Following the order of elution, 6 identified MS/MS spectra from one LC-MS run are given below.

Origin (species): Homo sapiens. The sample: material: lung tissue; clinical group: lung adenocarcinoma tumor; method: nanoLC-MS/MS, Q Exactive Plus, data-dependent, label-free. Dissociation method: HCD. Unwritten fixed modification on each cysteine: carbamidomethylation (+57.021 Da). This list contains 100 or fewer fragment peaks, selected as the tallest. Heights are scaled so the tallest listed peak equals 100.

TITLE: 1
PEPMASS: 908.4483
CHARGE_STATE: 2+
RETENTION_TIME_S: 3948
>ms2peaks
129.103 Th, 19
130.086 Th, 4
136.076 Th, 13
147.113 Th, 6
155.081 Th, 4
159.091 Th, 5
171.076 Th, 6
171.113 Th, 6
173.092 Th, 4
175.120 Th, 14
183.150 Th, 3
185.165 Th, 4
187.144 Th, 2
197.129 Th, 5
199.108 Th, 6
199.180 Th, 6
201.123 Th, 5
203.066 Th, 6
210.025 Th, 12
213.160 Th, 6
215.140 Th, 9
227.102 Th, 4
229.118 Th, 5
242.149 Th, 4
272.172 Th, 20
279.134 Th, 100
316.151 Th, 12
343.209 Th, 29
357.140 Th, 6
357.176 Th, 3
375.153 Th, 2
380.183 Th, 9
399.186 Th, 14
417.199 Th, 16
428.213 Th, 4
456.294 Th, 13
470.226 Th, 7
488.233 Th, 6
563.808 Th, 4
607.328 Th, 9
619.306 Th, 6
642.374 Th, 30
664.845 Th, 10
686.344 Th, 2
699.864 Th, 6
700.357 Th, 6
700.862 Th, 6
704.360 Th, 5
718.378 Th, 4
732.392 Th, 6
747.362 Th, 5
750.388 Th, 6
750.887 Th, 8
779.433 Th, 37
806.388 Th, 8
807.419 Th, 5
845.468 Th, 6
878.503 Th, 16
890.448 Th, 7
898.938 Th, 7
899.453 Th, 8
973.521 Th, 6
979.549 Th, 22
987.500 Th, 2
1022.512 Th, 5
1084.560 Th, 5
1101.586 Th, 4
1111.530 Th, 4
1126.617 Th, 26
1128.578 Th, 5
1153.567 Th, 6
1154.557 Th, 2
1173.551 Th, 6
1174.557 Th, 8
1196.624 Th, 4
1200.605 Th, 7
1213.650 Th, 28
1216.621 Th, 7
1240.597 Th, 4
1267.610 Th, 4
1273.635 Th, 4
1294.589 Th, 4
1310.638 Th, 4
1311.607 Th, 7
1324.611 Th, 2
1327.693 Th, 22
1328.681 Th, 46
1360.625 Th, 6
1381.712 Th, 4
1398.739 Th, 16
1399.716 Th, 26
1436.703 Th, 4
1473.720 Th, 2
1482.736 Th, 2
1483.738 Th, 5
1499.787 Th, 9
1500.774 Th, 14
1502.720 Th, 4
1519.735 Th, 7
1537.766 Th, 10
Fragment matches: 175.12 [y1 +R], 272.17 [y2 +P], 343.21 [y3 +A], 456.29 [y4 +I], 642.37 [y5 +W], 779.43 [y6 +H], 878.50 [y7 +V], 979.55 [y8 +T], 1126.62 [y9 +F], 563.81 [y9++], 1213.65 [y10 +S], 607.33 [y10++], 1328.68 [y11 +N[+0.9840]], 664.85 [y11++], 1399.72 [y12 +A], 700.36 [y12++], 1500.77 [y13 +T], 750.89 [y13++], 807.42 [y14++ +I], 203.07 [b2 +SD], 316.15 [b3 +I], 417.20 [b4 +T], 488.23 [b5 +A], 1360.63 [b12], 1473.72 [b13 +I], 1196.62 [y10-NH3], 1381.71 [y12-H2O], 1482.74 [y13-H2O], 1483.74 [y13-NH3], 399.19 [b4-H2O], 470.23 [b5-H2O], 899.45 [prec-H2O++], 155.08 [int. TA-H2O], 173.09 [int. TA], 187.14 [int. IT-CO], 197.13 [int. IT-H2O], 201.12 [int. TV], 215.14 [int. IT], 229.12 [int. DI], 375.15 [int. TAN[+0.9840]S], 159.09 [immonium W], 700.86 [y12++ 13C]
Call: SDITAN[+0.9840]SFTVHWIAPR - probable, 90%
PTMs: deamidation on N6
Chemical formula: C82H122N22O25
Error: -7.2 ppm
Cleavages seen: 14 of 15
Protein match: Fibronectin (FN1, P02751)
Protein's organism: Homo sapiens

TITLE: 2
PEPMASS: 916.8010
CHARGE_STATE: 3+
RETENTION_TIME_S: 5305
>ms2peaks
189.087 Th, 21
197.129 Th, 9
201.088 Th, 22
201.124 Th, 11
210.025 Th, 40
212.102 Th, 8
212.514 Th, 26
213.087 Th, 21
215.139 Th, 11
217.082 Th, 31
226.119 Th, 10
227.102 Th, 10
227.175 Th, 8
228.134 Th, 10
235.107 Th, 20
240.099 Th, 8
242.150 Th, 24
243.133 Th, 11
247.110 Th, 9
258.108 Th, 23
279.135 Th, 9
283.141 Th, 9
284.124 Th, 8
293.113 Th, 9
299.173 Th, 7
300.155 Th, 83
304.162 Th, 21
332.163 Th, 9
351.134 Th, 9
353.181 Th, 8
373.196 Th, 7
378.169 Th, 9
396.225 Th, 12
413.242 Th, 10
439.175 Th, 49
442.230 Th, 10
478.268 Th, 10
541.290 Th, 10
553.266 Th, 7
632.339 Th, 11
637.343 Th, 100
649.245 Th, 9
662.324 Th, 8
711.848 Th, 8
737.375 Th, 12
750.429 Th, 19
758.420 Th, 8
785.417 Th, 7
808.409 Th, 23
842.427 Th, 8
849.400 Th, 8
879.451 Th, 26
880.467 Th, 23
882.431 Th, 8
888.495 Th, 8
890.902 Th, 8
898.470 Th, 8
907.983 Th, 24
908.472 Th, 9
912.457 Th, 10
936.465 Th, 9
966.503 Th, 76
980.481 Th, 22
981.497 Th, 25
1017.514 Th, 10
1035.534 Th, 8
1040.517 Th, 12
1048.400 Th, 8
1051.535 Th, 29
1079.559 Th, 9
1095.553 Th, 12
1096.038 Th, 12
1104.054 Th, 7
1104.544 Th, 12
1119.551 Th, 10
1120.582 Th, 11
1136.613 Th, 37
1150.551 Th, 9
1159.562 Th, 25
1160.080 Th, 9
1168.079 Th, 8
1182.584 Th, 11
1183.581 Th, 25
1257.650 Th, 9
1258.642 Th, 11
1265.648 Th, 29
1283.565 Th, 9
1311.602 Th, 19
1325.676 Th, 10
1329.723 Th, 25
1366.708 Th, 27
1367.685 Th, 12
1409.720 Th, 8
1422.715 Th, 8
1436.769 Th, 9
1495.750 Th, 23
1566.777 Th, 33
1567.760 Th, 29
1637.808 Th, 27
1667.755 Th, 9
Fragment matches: 304.16 [y2 +ER], 637.34 [y5 +PHV], 750.43 [y6 +L], 966.50 [y8 +SE], 1136.61 [y10 +GI], 1265.65 [y11 +E], 1366.71 [y12 +T], 1495.75 [y13 +E], 1566.78 [y14 +A], 1637.81 [y15 +A], 1104.05 [y20++], 1168.08 [y21++ +Q], 300.16 [b3 +GEL], 413.24 [b4 +L], 1095.55 [y20-NH3++], 1159.56 [y21-NH3++], 980.48 [b9-NH3], 442.23 [int. AEQL]
Call: GELLQQAEQLAAETEGISELPHVER isolated at M+1 - probable, 90%
PTMs: none
Chemical formula: C117H191N33O43
Cleavages seen: 13 of 24
Protein match: Nuclear pore complex protein Nup93 (NUP93, Q8N1F7)
Protein's organism: Homo sapiens

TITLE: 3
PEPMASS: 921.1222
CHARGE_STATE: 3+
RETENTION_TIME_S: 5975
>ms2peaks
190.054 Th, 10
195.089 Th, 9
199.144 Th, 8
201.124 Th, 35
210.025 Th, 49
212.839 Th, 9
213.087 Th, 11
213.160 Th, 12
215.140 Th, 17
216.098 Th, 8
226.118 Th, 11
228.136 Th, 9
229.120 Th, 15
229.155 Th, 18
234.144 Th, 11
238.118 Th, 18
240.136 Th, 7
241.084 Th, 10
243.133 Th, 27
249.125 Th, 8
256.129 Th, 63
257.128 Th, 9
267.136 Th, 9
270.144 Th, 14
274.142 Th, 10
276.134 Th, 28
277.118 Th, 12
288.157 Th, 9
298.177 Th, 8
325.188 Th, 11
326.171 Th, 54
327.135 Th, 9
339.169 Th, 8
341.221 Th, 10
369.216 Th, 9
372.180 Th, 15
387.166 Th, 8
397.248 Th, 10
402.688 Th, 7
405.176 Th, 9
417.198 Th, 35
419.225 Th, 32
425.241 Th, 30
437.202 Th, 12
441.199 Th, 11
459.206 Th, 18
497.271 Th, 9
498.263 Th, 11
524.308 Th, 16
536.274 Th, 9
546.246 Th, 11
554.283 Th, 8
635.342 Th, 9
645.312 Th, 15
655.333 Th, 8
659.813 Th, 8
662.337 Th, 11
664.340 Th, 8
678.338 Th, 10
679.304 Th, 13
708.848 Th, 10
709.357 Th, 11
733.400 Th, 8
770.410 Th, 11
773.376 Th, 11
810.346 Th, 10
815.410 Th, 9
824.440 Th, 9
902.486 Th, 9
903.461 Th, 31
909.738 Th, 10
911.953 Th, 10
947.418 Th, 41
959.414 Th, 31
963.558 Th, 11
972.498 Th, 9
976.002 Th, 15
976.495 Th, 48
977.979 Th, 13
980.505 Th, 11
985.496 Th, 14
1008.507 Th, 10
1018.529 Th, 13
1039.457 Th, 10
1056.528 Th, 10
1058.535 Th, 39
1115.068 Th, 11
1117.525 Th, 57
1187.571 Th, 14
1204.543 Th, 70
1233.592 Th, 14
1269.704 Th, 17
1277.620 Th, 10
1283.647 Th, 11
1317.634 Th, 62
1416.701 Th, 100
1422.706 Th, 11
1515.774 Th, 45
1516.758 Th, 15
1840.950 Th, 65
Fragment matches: 234.14 [y2 +SK], 419.23 [y4 +GQ], 679.30 [y6 +ME], 810.35 [y7 +M], 947.42 [y8 +H], 1117.53 [y10 +GL], 1204.54 [y11 +S], 1317.63 [y12 +L], 1416.70 [y13 +V], 708.85 [y13++], 1515.77 [y14 +V], 1840.95 [y17 +PDL], 1058.54 [y19++ +FQ], 1187.57 [y21++ +EE], 274.14 [b3 +VSS], 645.31 [b6 +LEE], 976.00 [b18++], 911.95 [y17-H2O++], 976.50 [y18-NH3++], 256.13 [b3-H2O], 369.22 [b4-H2O], 498.26 [b5-H2O], 199.14 [int. VV], 201.12 [int. SL], 213.09 [int. PD], 213.16 [int. LV], 215.14 [int. LE-CO], 216.10 [int. QS], 226.12 [int. QP], 229.12 [int. DL], 243.13 [int. LE], 249.13 [int. EF-CO], 270.14 [int. SSL-H2O], 276.13 [int. FQ], 277.12 [int. EF], 288.16 [int. SSL], 326.17 [int. PDL], 372.18 [int. LEE], 387.17 [int. EFQ-H2O], 405.18 [int. EFQ], 417.20 [int. SSLE], 425.24 [int. PDLV], 524.31 [int. PDLVV]
Call: VSSLEEFQPDLVVLSGLHMMEGQSK isolated at M+1 - probable, 90%
PTMs: none
Chemical formula: C120H194N30O40S2
Cleavages seen: 14 of 24
Protein match: ADP-dependent glucokinase (ADPGK, Q9BRR6)
Protein's organism: Homo sapiens

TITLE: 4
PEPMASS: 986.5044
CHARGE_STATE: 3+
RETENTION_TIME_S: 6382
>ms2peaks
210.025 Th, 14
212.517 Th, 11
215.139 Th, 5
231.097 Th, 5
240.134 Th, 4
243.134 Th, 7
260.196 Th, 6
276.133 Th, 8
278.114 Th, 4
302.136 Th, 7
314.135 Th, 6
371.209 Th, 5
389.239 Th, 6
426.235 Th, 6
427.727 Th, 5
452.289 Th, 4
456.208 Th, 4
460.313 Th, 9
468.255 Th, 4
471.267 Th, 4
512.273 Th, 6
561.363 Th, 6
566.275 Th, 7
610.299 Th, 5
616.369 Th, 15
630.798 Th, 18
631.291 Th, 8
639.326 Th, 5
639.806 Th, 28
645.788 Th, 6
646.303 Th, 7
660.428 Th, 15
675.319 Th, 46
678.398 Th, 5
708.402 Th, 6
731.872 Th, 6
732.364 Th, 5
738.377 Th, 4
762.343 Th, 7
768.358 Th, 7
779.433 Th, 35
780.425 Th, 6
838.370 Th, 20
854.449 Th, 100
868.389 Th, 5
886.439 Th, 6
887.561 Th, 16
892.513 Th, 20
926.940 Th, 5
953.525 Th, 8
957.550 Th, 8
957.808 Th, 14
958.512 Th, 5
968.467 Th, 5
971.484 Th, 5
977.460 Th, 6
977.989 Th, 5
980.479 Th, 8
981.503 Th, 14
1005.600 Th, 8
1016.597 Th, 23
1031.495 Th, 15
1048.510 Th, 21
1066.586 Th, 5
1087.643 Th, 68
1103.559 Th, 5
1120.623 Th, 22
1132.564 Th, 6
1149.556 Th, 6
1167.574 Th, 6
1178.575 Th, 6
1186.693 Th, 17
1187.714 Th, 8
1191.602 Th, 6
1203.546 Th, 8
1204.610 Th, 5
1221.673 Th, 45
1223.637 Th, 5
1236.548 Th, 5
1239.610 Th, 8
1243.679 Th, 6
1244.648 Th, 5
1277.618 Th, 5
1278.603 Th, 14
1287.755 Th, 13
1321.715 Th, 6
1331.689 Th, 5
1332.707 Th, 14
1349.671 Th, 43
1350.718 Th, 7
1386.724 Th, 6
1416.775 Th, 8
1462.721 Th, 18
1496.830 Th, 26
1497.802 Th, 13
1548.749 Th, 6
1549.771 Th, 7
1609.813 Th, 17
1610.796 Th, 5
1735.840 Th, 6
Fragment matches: 389.24 [y3 +LEK], 616.37 [y5 +NL], 779.43 [y6 +Y], 892.51 [y7 +I], 1005.60 [y8 +L], 1120.62 [y9 +D], 1221.67 [y10 +T], 1277.62 [b12], 1332.71 [y11-NH3], 566.28 [b11-NH3++], 630.80 [b12-NH3++], 968.47 [b18-NH3++]
Call: LGNENHTAPITEALFQTDLIYNLLEK - probable, 90%
PTMs: none
Chemical formula: C133H209N33O43
Error: -9.1 ppm
Cleavages seen: 8 of 25
Protein match: Leucyl-cystinyl aminopeptidase (LNPEP, Q9UIQ6)
Protein's organism: Homo sapiens

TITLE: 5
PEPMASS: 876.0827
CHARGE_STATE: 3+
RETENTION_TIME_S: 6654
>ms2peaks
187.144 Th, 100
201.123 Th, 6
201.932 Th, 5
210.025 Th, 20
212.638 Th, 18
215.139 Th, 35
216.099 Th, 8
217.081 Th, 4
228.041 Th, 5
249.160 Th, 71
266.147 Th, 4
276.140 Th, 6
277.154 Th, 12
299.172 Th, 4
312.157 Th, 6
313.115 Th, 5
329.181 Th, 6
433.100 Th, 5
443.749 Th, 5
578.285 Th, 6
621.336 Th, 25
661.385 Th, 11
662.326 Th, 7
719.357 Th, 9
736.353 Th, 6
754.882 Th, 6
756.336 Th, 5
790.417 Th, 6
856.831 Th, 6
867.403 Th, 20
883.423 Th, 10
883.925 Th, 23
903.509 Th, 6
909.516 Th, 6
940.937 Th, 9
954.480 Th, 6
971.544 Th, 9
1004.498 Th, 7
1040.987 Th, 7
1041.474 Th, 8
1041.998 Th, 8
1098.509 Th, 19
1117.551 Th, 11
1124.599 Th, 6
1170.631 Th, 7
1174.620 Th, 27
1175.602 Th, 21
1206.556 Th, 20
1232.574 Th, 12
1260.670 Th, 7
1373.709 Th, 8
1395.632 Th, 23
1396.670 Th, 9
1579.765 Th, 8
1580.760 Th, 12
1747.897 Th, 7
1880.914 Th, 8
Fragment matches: 621.34 [y5], 867.40 [y7 +MD], 1117.55 [y9 +HL], 1232.57 [y10 +D], 1395.63 [y11 +Y], 1579.77 [y13 +AL], 883.42 [y14++ +W], 940.94 [y15++ +D], 1040.99 [y17++ +SL], 1098.51 [y18++ +D], 215.14 [b2 +TL], 329.18 [b3 +N], 312.16 [b3-NH3], 187.14 [a2], 201.12 [int. SL], 216.10 [int. NT], 217.08 [int. TD], 249.16 [int. LY-CO], 277.15 [int. LY], 883.93 [y14++ 13C], 1580.76 [y13 13C]
Call: TLNTDSLDWALYDHLMDFLADR isolated at M+1 - probable, 90%
PTMs: none
Chemical formula: C117H173N29O38S
Cleavages seen: 12 of 21
Protein match: Complement component 1 Q subcomponent-binding protein, mitochondrial (C1QBP, Q07021)
Protein's organism: Homo sapiens

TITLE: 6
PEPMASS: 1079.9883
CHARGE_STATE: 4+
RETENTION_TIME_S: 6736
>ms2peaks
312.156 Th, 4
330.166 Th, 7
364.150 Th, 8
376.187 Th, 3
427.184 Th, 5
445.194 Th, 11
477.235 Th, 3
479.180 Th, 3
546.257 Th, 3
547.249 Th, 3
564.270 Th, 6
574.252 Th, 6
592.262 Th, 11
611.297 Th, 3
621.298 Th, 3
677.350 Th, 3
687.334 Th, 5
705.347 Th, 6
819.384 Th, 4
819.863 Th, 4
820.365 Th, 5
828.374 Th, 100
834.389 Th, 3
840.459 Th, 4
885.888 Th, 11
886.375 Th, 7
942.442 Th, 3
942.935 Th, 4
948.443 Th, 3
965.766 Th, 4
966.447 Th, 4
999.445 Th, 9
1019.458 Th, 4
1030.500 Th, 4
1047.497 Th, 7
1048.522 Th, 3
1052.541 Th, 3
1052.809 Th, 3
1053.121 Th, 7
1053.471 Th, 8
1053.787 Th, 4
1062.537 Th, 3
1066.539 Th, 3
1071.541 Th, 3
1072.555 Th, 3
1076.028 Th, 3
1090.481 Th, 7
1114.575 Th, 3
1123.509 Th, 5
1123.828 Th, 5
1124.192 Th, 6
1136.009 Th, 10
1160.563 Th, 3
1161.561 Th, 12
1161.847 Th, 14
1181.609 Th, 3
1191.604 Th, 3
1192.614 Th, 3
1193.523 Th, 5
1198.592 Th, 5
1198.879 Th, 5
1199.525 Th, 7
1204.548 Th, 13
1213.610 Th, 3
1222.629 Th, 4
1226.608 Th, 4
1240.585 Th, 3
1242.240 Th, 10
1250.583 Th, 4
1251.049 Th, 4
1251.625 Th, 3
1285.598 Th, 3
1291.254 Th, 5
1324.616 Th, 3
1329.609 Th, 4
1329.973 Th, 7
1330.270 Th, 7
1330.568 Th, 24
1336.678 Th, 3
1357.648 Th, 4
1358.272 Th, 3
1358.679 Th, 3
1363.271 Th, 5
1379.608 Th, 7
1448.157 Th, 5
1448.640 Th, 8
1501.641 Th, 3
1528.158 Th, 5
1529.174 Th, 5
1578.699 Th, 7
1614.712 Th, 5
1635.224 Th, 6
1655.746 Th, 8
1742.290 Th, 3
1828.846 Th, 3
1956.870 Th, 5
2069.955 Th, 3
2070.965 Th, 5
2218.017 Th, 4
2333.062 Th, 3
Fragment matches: 621.30 [y5], 1655.75 [y14], 828.37 [y14++], 885.89 [y15++ +D], 942.44 [y16++ +I], 999.45 [y17++ +N], 1136.01 [y19++ +IC], 1193.52 [y20++ +D], 1448.16 [y24++], 965.77 [y24+++], 1528.16 [y25++ +C], 1578.70 [y26++ +T], 1052.81 [y26+++], 1635.22 [y27++ +L], 1090.48 [y27+++], 1123.51 [y28+++ +V], 1204.55 [y30+++ +EN], 1242.24 [y31+++ +L], 1291.25 [y32+++ +F], 1329.61 [y33+++ +D], 1363.27 [y34+++ +T], 330.17 [b3 +DLT], 445.19 [b4 +D], 592.26 [b5 +F], 705.35 [b6 +L], 834.39 [b7 +E], 948.44 [b8 +N], 1047.50 [b9 +V], 1160.56 [b10 +L], 1379.61 [b23++], 819.38 [y14-H2O++], 819.86 [y14-NH3++], 312.16 [b3-H2O], 427.18 [b4-H2O], 574.25 [b5-H2O], 687.33 [b6-H2O], 564.27 [a5], 677.35 [a6], 364.15 [int. TDF], 376.19 [int. DFL], 477.24 [int. LTDF], 820.37 [y14-NH3++ 13C], 942.94 [y16++ 13C], 1161.56 [b10 13C]
Call: DLTDFLENVLTCHVCLDICNIDPSCGFGSWRPSFRD isolated at M+1 - probable, 90%
PTMs: only the fixed ones
Chemical formula: C186H279N51O60S4
Cleavages seen: 19 of 35
Protein match: Collagen alpha-3(VI) chain (COL6A3, P12111)
Protein's organism: Homo sapiens